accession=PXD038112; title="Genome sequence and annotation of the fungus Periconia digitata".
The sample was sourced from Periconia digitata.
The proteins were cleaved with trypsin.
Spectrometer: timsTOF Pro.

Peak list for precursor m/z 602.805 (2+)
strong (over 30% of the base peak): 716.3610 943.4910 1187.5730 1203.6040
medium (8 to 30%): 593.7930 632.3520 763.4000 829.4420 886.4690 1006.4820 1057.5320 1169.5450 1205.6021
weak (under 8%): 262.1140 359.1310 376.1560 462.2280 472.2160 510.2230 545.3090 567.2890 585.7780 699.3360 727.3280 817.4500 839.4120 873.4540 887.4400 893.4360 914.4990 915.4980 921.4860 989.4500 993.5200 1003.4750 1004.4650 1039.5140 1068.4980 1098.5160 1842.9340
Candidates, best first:
* FNGGINGQEIR, 0.99
Modifications: none
Formula: C51H81N17O17
Calculated monoisotopic mass: 1203.5996 Da
Share of listed intensity explained: 44%
Bond coverage: 6 of 10
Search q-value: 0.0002
Protein match: 5'-deoxynucleotidase (PDIGIT_LOCUS10582, A0A9W4UK60)
Residues: 158-168
Order taken from the database: N6-G7, Q8-R11
Labelled peaks: 545.31 = y4 | 716.36 = y6 +NG | 829.44 = y7 +I | 886.47 = y8 +G | 943.49 = y9 +G | 1057.53 = y10 +N | 262.11 = b2 +FN | 376.16 = b4 +GG | 699.34 = y6-NH3 | 1039.51 = y10-H2O | 359.13 = b4-NH3 | 472.22 = b5-NH3 | 593.79 = precursor-H2O^2